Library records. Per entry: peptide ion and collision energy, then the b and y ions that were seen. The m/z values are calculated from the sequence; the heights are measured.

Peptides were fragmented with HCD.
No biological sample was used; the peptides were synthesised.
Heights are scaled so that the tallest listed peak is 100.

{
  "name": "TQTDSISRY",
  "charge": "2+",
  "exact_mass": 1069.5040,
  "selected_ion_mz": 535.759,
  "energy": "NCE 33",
  "ms2": [
  {"mz": 182.081, "ab": 1, "label": "y1"},
  {"mz": 230.114, "ab": 41, "label": "b2"},
  {"mz": 331.161, "ab": 3, "label": "b3"},
  {"mz": 338.182, "ab": 3, "label": "y2"},
  {"mz": 425.214, "ab": 21, "label": "y3"},
  {"mz": 445.222, "ab": 1, "label": "b8++"},
  {"mz": 538.298, "ab": 12, "label": "y4"},
  {"mz": 625.330, "ab": 46, "label": "y5"},
  {"mz": 740.357, "ab": 31, "label": "y6"},
  {"mz": 841.405, "ab": 100, "label": "y7"},
  {"mz": 969.464, "ab": 2, "label": "y8"}
]
}

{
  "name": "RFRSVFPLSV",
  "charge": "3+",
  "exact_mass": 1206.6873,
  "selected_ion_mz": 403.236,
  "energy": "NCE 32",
  "ms2": [
  {"mz": 118.086, "ab": 32, "label": "y1"},
  {"mz": 205.118, "ab": 32, "label": "y2"},
  {"mz": 230.643, "ab": 4, "label": "b3++"},
  {"mz": 274.159, "ab": 8, "label": "b4++"},
  {"mz": 323.693, "ab": 18, "label": "b5++"},
  {"mz": 397.227, "ab": 100, "label": "b6++"},
  {"mz": 445.753, "ab": 71, "label": "b7++"},
  {"mz": 502.295, "ab": 40, "label": "b8++"},
  {"mz": 545.811, "ab": 11, "label": "b9++"},
  {"mz": 646.378, "ab": 3, "label": "b5"},
  {"mz": 748.424, "ab": 6, "label": "y7"},
  {"mz": 793.447, "ab": 6, "label": "b6"},
  {"mz": 890.500, "ab": 3, "label": "b7"},
  {"mz": 1003.584, "ab": 1, "label": "b8"}
]
}

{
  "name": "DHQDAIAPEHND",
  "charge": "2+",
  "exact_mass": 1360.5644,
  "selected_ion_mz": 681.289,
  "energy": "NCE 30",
  "ms2": [
  {"mz": 253.093, "ab": 100, "label": "b2"},
  {"mz": 381.152, "ab": 23, "label": "b3"},
  {"mz": 385.147, "ab": 26, "label": "y3"},
  {"mz": 496.179, "ab": 22, "label": "b4"},
  {"mz": 514.189, "ab": 8, "label": "y4"},
  {"mz": 557.749, "ab": 15, "label": "b10++"},
  {"mz": 567.216, "ab": 31, "label": "b5"},
  {"mz": 611.242, "ab": 72, "label": "y5"},
  {"mz": 614.771, "ab": 12, "label": "b11++"},
  {"mz": 623.776, "ab": 14, "label": "y11++"},
  {"mz": 680.300, "ab": 30, "label": "b6"},
  {"mz": 682.279, "ab": 39, "label": "y6"},
  {"mz": 751.337, "ab": 33, "label": "b7"},
  {"mz": 795.363, "ab": 10, "label": "y7"},
  {"mz": 866.400, "ab": 13, "label": "y8"},
  {"mz": 977.432, "ab": 8, "label": "b9"},
  {"mz": 981.427, "ab": 17, "label": "y9"},
  {"mz": 1109.486, "ab": 17, "label": "y10"}
]
}

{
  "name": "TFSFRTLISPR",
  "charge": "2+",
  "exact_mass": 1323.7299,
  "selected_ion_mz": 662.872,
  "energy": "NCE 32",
  "ms2": [
  {"mz": 175.119, "ab": 79, "label": "y1"},
  {"mz": 249.123, "ab": 79, "label": "b2"},
  {"mz": 272.172, "ab": 62, "label": "y2"},
  {"mz": 336.155, "ab": 32, "label": "b3"},
  {"mz": 359.204, "ab": 59, "label": "y3"},
  {"mz": 421.764, "ab": 3, "label": "y7++"},
  {"mz": 472.288, "ab": 32, "label": "y4"},
  {"mz": 495.298, "ab": 21, "label": "y8++"},
  {"mz": 538.814, "ab": 29, "label": "y9++"},
  {"mz": 585.372, "ab": 38, "label": "y5"},
  {"mz": 612.348, "ab": 21, "label": "y10++"},
  {"mz": 639.325, "ab": 32, "label": "b5"},
  {"mz": 686.420, "ab": 100, "label": "y6"},
  {"mz": 740.373, "ab": 6, "label": "b6"},
  {"mz": 853.457, "ab": 26, "label": "b7"},
  {"mz": 966.541, "ab": 71, "label": "b8"},
  {"mz": 1053.573, "ab": 97, "label": "b9"},
  {"mz": 1150.625, "ab": 9, "label": "b10"}
]
}

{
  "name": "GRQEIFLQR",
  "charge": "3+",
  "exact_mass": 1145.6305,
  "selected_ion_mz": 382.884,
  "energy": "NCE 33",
  "ms2": [
  {"mz": 175.119, "ab": 45, "label": "y1"},
  {"mz": 214.130, "ab": 11, "label": "b2"},
  {"mz": 236.119, "ab": 2, "label": "b4++"},
  {"mz": 303.178, "ab": 31, "label": "y2"},
  {"mz": 342.188, "ab": 17, "label": "b3"},
  {"mz": 416.262, "ab": 53, "label": "y3"},
  {"mz": 471.231, "ab": 100, "label": "b4"},
  {"mz": 563.330, "ab": 65, "label": "y4"},
  {"mz": 584.315, "ab": 20, "label": "b5"},
  {"mz": 676.414, "ab": 2, "label": "y5"},
  {"mz": 731.383, "ab": 3, "label": "b6"}
]
}

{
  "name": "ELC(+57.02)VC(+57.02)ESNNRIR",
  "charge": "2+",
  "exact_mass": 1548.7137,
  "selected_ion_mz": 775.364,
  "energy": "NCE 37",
  "ms2": [
  {"mz": 175.119, "ab": 100, "label": "y1"},
  {"mz": 243.134, "ab": 32, "label": "b2"},
  {"mz": 288.203, "ab": 32, "label": "y2"},
  {"mz": 380.215, "ab": 38, "label": "y6++"},
  {"mz": 403.165, "ab": 75, "label": "b3"},
  {"mz": 444.304, "ab": 8, "label": "y3"},
  {"mz": 444.736, "ab": 8, "label": "y7++"},
  {"mz": 502.233, "ab": 6, "label": "b4"},
  {"mz": 524.751, "ab": 15, "label": "y8++"},
  {"mz": 558.347, "ab": 7, "label": "y4"},
  {"mz": 574.285, "ab": 23, "label": "y9++"},
  {"mz": 654.301, "ab": 45, "label": "y10++"},
  {"mz": 662.264, "ab": 3, "label": "b5"},
  {"mz": 672.390, "ab": 4, "label": "y5"},
  {"mz": 710.843, "ab": 55, "label": "y11++"},
  {"mz": 759.422, "ab": 24, "label": "y6"},
  {"mz": 878.338, "ab": 1, "label": "b7"},
  {"mz": 888.465, "ab": 11, "label": "y7"},
  {"mz": 1048.495, "ab": 28, "label": "y8"},
  {"mz": 1147.564, "ab": 11, "label": "y9"},
  {"mz": 1262.525, "ab": 15, "label": "b10"},
  {"mz": 1307.594, "ab": 7, "label": "y10"},
  {"mz": 1375.609, "ab": 6, "label": "b11"}
]
}

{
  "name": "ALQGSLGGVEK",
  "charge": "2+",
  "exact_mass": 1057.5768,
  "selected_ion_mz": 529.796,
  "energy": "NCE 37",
  "ms2": [
  {"mz": 147.113, "ab": 19, "label": "y1"},
  {"mz": 185.128, "ab": 40, "label": "b2"},
  {"mz": 276.155, "ab": 31, "label": "y2"},
  {"mz": 301.679, "ab": 2, "label": "y6++"},
  {"mz": 313.187, "ab": 6, "label": "b3"},
  {"mz": 370.208, "ab": 2, "label": "b4"},
  {"mz": 375.224, "ab": 11, "label": "y3"},
  {"mz": 432.245, "ab": 26, "label": "y4"},
  {"mz": 437.735, "ab": 1, "label": "y9++"},
  {"mz": 489.267, "ab": 93, "label": "y5"},
  {"mz": 602.351, "ab": 25, "label": "y6"},
  {"mz": 689.383, "ab": 22, "label": "y7"},
  {"mz": 746.404, "ab": 100, "label": "y8"},
  {"mz": 874.463, "ab": 23, "label": "y9"}
]
}

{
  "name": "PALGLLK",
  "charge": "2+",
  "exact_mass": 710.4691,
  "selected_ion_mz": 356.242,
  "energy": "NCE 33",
  "ms2": [
  {"mz": 147.113, "ab": 100, "label": "y1"},
  {"mz": 169.097, "ab": 93, "label": "b2"},
  {"mz": 260.197, "ab": 91, "label": "y2"},
  {"mz": 282.181, "ab": 26, "label": "b3"},
  {"mz": 339.203, "ab": 94, "label": "b4"},
  {"mz": 373.281, "ab": 13, "label": "y3"},
  {"mz": 430.302, "ab": 54, "label": "y4"},
  {"mz": 452.287, "ab": 32, "label": "b5"},
  {"mz": 543.386, "ab": 60, "label": "y5"},
  {"mz": 614.424, "ab": 100, "label": "y6"}
]
}

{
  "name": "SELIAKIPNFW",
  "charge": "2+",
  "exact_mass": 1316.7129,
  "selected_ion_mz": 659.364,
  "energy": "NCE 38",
  "ms2": [
  {"mz": 205.097, "ab": 21, "label": "y1"},
  {"mz": 217.082, "ab": 100, "label": "b2"},
  {"mz": 330.166, "ab": 39, "label": "b3"},
  {"mz": 352.166, "ab": 18, "label": "y2"},
  {"mz": 443.250, "ab": 6, "label": "b4"},
  {"mz": 466.208, "ab": 2, "label": "y3"},
  {"mz": 514.287, "ab": 4, "label": "b5"},
  {"mz": 563.261, "ab": 27, "label": "y4"},
  {"mz": 642.382, "ab": 1, "label": "b6"},
  {"mz": 676.345, "ab": 3, "label": "y5"},
  {"mz": 755.466, "ab": 5, "label": "b7"},
  {"mz": 804.440, "ab": 2, "label": "y6"},
  {"mz": 875.477, "ab": 3, "label": "y7"}
]
}

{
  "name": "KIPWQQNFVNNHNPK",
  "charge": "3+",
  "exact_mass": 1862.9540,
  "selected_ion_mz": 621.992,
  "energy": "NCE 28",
  "ms2": [
  {"mz": 147.113, "ab": 1, "label": "y1"},
  {"mz": 242.186, "ab": 11, "label": "b2"},
  {"mz": 244.166, "ab": 7, "label": "y2"},
  {"mz": 358.208, "ab": 5, "label": "y3"},
  {"mz": 362.180, "ab": 2, "label": "y6++"},
  {"mz": 448.243, "ab": 1, "label": "b7++"},
  {"mz": 495.267, "ab": 3, "label": "y4"},
  {"mz": 521.777, "ab": 2, "label": "b8++"},
  {"mz": 542.270, "ab": 8, "label": "y9++"},
  {"mz": 670.329, "ab": 6, "label": "y11++"},
  {"mz": 723.353, "ab": 17, "label": "y6"},
  {"mz": 763.368, "ab": 7, "label": "y12++"},
  {"mz": 811.895, "ab": 100, "label": "y13++"},
  {"mz": 822.422, "ab": 7, "label": "y7"},
  {"mz": 868.437, "ab": 7, "label": "y14++"},
  {"mz": 895.478, "ab": 4, "label": "b7"},
  {"mz": 969.490, "ab": 3, "label": "y8"},
  {"mz": 1042.547, "ab": 3, "label": "b8"},
  {"mz": 1083.533, "ab": 4, "label": "y9"},
  {"mz": 1211.592, "ab": 3, "label": "y10"}
]
}

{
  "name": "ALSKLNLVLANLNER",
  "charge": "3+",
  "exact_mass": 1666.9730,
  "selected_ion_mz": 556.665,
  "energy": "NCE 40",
  "ms2": [
  {"mz": 175.119, "ab": 82, "label": "y1"},
  {"mz": 185.128, "ab": 47, "label": "b2"},
  {"mz": 272.160, "ab": 4, "label": "b3"},
  {"mz": 304.162, "ab": 16, "label": "y2"},
  {"mz": 314.195, "ab": 4, "label": "b6++"},
  {"mz": 323.169, "ab": 2, "label": "y5++"},
  {"mz": 370.737, "ab": 6, "label": "b7++"},
  {"mz": 400.255, "ab": 8, "label": "b4"},
  {"mz": 418.204, "ab": 44, "label": "y3"},
  {"mz": 420.271, "ab": 2, "label": "b8++"},
  {"mz": 513.340, "ab": 16, "label": "b5"},
  {"mz": 521.306, "ab": 5, "label": "y9++"},
  {"mz": 531.289, "ab": 35, "label": "y4"},
  {"mz": 627.382, "ab": 48, "label": "b6"},
  {"mz": 645.331, "ab": 68, "label": "y5"},
  {"mz": 716.369, "ab": 96, "label": "y6"},
  {"mz": 740.466, "ab": 63, "label": "b7"},
  {"mz": 829.453, "ab": 100, "label": "y7"},
  {"mz": 839.535, "ab": 17, "label": "b8"},
  {"mz": 928.521, "ab": 9, "label": "y8"},
  {"mz": 952.619, "ab": 1, "label": "b9"},
  {"mz": 1041.605, "ab": 2, "label": "y9"},
  {"mz": 1155.648, "ab": 2, "label": "y10"},
  {"mz": 1268.732, "ab": 2, "label": "y11"}
]
}